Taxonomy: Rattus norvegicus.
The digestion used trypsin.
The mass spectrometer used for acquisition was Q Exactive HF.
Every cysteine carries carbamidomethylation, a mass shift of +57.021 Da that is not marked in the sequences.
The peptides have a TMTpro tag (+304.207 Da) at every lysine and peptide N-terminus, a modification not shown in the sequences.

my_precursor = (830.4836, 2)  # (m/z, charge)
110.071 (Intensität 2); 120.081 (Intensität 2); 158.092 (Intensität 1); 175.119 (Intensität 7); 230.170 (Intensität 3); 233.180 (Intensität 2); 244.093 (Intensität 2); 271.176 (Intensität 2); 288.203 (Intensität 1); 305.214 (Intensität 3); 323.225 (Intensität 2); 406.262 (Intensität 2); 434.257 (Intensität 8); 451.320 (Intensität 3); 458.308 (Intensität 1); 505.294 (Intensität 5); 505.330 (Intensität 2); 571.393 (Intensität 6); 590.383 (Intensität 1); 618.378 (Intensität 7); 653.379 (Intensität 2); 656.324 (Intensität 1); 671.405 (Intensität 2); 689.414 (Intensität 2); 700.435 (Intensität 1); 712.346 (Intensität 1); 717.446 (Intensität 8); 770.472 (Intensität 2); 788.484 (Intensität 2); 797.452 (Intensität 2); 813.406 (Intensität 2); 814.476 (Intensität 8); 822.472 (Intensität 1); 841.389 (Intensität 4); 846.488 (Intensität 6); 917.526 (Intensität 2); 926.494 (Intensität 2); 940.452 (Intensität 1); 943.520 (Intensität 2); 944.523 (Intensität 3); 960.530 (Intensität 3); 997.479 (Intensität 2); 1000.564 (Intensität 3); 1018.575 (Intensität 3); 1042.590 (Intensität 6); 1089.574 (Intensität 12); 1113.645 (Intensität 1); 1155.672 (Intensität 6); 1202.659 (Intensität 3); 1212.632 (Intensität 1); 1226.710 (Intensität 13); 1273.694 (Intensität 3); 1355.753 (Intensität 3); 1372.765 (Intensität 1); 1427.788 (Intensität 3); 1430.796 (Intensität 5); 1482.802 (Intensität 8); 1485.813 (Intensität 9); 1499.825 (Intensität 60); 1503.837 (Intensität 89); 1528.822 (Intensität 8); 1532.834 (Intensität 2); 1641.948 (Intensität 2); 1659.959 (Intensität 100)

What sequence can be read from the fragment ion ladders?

Charge 2+ and m/z 830.4836 put the neutral mass of the precursor at 1658.953 Da.

From the C-terminus, the y series, with water plus one proton (19.018) as its origin:
y1 175.119: +156.101 = R
y2 288.203: +113.084 = L/I
y4 458.308: +170.105 = possibly A + V, or G + L/I
y5 571.393: +113.085 = L/I
y6 700.435: +129.042 = E
y7 814.476: +114.041 = N
y8 943.520: +129.044 = E
y9 1042.590: +99.070 = V
y10 1155.672: +113.082 = L/I
y11 1226.710: +71.038 = A
Whole peptide (MH+) minus the last y ion: 433.25 = E with the terminal +304.21

Beginning at a proton (1.007), read the b ions from the N-terminus:
b1 434.257: +433.250 = E with the terminal +304.21
b2 505.294: +71.037 = A
b3 618.378: +113.084 = L/I
b4 717.446: +99.068 = V
b5 846.488: +129.042 = E
b6 960.530: +114.042 = N
b7 1089.574: +129.044 = E
b8 1202.659: +113.085 = L/I
b9 1273.694: +71.035 = A
b10 1372.765: +99.071 = V
From the last b ion up to MH+ less water: 269.18 = possibly L/I + R

Record: peptide EALVENEIAVLR, matched; mass 1658.953 Da, calculated. Telling L from I takes more than these masses.

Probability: 0.99
Fragment ions: [(175.119, "y(1) +R"), (288.203, "y(2) +L"), (458.308, "y(4) +AV"), (571.393, "y(5) +I"), (700.435, "y(6) +E"), (814.476, "y(7) +N"), (943.520, "y(8) +E"), (1042.590, "y(9) +V"), (1155.672, "y(10) +L"), (1226.710, "y(11) +A"), (434.257, "b(1) +E"), (505.294, "b(2) +A"), (618.378, "b(3) +L"), (717.446, "b(4) +V"), (846.488, "b(5) +E"), (960.530, "b(6) +N"), (1089.574, "b(7) +E"), (1202.659, "b(8) +I"), (1273.694, "b(9) +A"), (1372.765, "b(10) +V"), (158.092, "y(1)-NH3"), (271.176, "y(2)-NH3"), (797.452, "y(7)-NH3"), (926.494, "y(8)-NH3"), (406.262, "a(1)"), (590.383, "a(3)"), (1659.959, "precursor"), (305.214, "tag ion")]